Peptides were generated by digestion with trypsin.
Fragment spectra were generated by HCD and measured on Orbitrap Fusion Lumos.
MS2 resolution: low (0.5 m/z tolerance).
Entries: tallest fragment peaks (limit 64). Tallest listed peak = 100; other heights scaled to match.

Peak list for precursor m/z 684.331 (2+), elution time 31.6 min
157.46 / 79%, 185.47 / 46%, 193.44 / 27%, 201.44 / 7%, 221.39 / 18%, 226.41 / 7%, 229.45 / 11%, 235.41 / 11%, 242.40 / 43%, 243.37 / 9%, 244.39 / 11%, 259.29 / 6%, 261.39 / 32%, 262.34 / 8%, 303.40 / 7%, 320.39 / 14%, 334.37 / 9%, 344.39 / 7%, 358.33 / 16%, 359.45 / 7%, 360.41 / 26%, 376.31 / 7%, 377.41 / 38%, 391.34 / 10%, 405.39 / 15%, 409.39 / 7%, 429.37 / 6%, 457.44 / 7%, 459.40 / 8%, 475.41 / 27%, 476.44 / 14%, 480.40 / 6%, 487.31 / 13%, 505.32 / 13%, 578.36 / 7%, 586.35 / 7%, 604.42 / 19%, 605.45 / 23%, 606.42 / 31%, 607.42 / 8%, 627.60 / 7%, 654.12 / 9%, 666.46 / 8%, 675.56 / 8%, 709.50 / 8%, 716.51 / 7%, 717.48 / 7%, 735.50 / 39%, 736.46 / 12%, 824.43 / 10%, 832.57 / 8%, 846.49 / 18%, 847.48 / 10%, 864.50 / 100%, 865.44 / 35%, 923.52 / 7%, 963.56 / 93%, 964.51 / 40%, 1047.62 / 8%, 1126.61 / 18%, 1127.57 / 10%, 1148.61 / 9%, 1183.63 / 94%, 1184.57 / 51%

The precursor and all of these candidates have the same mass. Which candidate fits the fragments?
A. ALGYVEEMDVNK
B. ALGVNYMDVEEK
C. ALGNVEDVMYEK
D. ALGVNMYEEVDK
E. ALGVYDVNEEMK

A. The matched b and y ions number 12 for A, 8 for B, 5 for C, 8 for D and 6 for E.

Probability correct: 0.99
Labelled peaks:
157.46: a2
185.47: b2
242.40: b3
261.39: y2
360.41: y3
377.41: a4
405.39: b4
457.44: y4-H2O
475.41: y4
605.45: a6
606.42: y5
607.42: y5+i
675.56: precursor-H2O^2
735.50: y6
736.46: y6+i
846.49: y7-H2O
864.50: y7
865.44: y7+i
963.56: y8
964.51: y8+i
1126.61: y9
1127.57: y9+i
1183.63: y10
1184.57: y10+i